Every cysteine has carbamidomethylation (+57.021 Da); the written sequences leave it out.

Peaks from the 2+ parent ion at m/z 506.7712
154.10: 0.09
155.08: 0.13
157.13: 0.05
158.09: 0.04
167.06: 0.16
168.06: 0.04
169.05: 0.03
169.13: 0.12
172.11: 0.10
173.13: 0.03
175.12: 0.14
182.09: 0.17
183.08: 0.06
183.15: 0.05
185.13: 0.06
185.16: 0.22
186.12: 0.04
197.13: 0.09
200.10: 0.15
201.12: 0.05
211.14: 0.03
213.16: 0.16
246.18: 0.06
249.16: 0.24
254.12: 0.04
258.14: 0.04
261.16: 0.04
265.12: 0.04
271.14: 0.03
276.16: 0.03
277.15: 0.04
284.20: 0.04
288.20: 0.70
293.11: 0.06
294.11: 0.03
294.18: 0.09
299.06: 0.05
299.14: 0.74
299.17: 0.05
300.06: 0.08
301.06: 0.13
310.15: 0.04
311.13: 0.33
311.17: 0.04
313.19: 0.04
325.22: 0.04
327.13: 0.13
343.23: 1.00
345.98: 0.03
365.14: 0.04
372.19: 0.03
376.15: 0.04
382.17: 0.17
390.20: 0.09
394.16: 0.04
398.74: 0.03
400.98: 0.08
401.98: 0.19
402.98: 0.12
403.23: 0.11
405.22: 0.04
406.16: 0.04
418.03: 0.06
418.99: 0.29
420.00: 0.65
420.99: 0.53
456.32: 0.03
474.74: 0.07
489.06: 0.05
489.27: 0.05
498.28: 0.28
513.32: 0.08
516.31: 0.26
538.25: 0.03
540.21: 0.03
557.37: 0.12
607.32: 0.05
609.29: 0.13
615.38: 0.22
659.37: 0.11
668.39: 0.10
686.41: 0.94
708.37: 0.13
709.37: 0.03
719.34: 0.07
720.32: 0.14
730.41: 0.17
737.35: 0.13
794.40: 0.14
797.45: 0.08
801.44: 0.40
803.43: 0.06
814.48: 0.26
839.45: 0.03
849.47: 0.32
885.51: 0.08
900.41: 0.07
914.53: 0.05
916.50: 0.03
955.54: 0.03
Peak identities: 246.18 y2 +VK, 343.23 y3 +P, 456.32 y4 +I, 557.37 y5 +T, 686.41 y6 +E, 849.47 y7 +Y, 327.13 b2 +YY, 325.22 y3-H2O, 668.39 y6-H2O, 299.14 a2, 376.15 internal-YET-H2O, 394.16 internal-YET
Shortlist:
#1 YYETIPVK, confident
PTMs: none
Elemental formula: C49H73N9O14
Precursor mass error: +0.1 ppm
Matched intensity: 26%
Bond coverage: 6 of 7
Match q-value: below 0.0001
Species: Aquifex aeolicus
Neutral mass: 1011.528 Da
Order not fixed by the main ion series: V7-K8
Looks chimeric with: QAQAVLDLR (2+), giving 175.12 y1, 200.10 b2, 288.20 y2, 403.23 y3, 516.31 y4, 615.38 y5, 814.48 y7, 885.51 y8

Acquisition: Source species: Aquifex aeolicus. Recorded for this sample: strain: VF5; material: cells; medium: SME mineral medium with thiosulfate under H2/CO2; time: late exponential phase; extract: total protein extract (5% SDS), S-Trap digestion. Enzyme: trypsin. Instrument: Q Exactive (fragmentation by HCD).